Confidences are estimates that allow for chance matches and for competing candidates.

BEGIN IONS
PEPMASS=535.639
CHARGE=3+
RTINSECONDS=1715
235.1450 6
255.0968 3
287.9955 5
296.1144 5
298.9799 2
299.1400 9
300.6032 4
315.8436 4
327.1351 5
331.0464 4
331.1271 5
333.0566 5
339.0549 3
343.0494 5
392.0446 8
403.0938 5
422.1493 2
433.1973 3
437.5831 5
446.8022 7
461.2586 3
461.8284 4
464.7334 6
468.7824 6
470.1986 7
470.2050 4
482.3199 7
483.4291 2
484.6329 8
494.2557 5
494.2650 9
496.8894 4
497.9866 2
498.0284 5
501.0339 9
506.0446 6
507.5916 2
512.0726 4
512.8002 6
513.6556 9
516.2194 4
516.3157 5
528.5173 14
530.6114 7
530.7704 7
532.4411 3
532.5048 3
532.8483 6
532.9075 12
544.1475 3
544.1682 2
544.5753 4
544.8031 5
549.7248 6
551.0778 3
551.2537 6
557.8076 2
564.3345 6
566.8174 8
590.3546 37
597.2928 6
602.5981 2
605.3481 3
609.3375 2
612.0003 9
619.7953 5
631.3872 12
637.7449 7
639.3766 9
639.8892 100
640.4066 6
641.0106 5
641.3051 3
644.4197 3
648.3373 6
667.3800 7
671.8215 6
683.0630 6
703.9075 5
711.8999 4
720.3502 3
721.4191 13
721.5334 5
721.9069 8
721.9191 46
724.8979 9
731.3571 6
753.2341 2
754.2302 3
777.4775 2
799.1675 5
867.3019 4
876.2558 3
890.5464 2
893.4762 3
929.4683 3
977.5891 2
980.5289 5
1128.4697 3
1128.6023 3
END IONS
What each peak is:
446.80  y7++
482.32  y8++
532.85  y9++
590.35  y10++
639.89  y11++
721.42  y12++
327.14  b2
631.39  y11-NH3++
299.14  a2
Best match: YYVDTAVRHVLLR
Probability correct: 99%
Close rivals: n/a
Mods: none | Calculated monoisotopic mass: 1603.8835 Da | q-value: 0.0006 | Protein: Small ribosomal subunit protein uS3 (Rps3, P62908) | Precursor neutral mass: 1603.895 Da | Stretches of unproven order: V7-R13

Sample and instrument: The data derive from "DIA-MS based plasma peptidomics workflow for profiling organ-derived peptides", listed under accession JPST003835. Species of origin: Mus musculus. Experimental condition: material: liver; extract: endogenous peptide extract. Protease digestion: not performed. Analysis was carried out on timsTOF HT.